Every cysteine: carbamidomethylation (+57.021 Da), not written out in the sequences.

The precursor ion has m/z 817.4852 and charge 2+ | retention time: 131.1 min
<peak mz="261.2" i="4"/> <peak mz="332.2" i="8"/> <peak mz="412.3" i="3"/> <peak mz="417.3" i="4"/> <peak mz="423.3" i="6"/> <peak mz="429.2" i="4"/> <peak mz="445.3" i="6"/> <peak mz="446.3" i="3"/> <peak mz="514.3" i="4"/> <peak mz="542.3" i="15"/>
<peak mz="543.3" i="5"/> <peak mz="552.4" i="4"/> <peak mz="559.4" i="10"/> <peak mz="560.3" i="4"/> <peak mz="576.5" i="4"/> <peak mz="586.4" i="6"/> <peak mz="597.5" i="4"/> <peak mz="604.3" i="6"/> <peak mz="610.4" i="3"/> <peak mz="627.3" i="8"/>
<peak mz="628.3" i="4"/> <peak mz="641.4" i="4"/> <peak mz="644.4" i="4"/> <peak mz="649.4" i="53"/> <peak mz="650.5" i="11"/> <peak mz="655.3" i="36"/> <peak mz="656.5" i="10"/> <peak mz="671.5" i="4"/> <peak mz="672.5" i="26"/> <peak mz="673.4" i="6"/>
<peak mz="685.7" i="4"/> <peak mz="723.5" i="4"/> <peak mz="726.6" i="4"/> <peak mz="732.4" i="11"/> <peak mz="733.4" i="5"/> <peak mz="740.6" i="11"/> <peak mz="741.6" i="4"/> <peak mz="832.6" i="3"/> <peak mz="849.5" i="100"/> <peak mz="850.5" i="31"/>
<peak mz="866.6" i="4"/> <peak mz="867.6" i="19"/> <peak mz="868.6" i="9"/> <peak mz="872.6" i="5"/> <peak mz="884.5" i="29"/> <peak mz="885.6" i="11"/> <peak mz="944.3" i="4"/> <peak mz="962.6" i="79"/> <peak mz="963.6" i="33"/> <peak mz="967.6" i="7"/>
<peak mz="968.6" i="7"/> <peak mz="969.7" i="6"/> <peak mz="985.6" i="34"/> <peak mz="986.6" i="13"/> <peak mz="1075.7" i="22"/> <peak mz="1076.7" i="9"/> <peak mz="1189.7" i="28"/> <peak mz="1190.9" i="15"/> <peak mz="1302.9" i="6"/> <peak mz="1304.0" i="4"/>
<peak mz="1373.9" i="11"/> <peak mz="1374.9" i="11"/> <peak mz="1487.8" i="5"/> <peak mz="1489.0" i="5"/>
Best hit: FIALNLIVTPEYLK 99%
Modified residues: none | Formula: C80H128N16O20 | Share of listed intensity explained: 88% | Bonds covered: 12 of 13
Annotated peaks: {"849.5": "y7", "962.6": "y8", "649.4": "y5", "655.3": "b6-17", "985.6": "b9", "963.6": "y8 iso1", "850.5": "y7 iso1", "884.5": "b8", "1189.7": "y10", "672.5": "b6", "1075.7": "y9", "867.6": "b8-17", "542.3": "b5-17", "1190.9": "y10 iso1", "986.6": "b9 iso1", "885.6": "b8 iso1", "1374.9": "b12", "1373.9": "y12", "650.5": "y5 iso1", "732.4": "y6-18", "656.5": "b6-17 iso1", "559.4": "b5", "868.6": "b8-17 iso1", "1076.7": "y9 iso1", "332.2": "b3", "968.6": "b9-17", "967.6": "b9-18", "586.4": "y10-18^2", "423.3": "y3", "1302.9": "y11", "969.7": "b9-17 iso1", "673.4": "b6 iso1", "445.3": "b4", "1487.8": "b13", "543.3": "b5-17 iso1", "1489.0": "b13 iso1", "552.4": "y4", "1304.0": "y11 iso1", "644.4": "a6", "261.2": "b2", "560.3": "b5 iso1", "866.6": "b8-18", "417.3": "a4"}

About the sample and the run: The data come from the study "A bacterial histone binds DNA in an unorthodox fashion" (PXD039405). Proteins were cut into peptides with trypsin. The fragmentation method was CID. Expect fragment mass errors of up to 0.5 m/z.